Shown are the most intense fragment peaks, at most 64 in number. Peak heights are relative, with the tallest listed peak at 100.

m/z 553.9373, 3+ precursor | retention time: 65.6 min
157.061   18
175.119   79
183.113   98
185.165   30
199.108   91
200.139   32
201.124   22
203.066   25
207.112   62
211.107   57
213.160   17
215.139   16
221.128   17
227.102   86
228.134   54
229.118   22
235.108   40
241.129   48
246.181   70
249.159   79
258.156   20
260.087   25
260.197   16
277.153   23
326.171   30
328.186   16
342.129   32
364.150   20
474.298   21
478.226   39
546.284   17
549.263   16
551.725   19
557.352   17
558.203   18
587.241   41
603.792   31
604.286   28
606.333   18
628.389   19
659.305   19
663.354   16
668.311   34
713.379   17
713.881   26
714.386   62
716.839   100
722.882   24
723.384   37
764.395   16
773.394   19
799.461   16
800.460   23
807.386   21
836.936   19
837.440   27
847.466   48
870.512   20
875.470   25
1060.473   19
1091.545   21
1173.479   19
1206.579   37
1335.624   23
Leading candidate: LNPEDTDEMRQAIK - 90%
Precursor mass error: -2.0 ppm
Intensity explained: 26%
Bonds covered: 6 of 13
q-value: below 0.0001
Taxon: Ruegeria pomeroyi
Observed mass: 1658.790 Da
Order not shown by the fragments: L1-N2, T6-D7, E8-A12, I13-K14
Annotation: 716.839 y(12)²⁺; 211.107 b(2)-NH3; 228.134 b(2); 478.226 y(12)³⁺; 1206.579 y(10); 668.311 y(11)²⁺; 200.139 a(2); 342.129 int(PED); 603.792 y(10)²⁺; 875.470 y(7); 1335.624 y(11); 1091.545 y(9); 659.305 y(11)-H2O²⁺; 558.203 int(PEDTD); 546.284 y(9)²⁺; 260.197 y(2)

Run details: Organisms in this study: Alteromonas macleodii and Ruegeria pomeroyi DSS-3. Sample details: strain: DSS-3; material: cells; medium: acetate. The sample was digested using trypsin. Measurements were performed with Orbitrap Fusion as the instrument.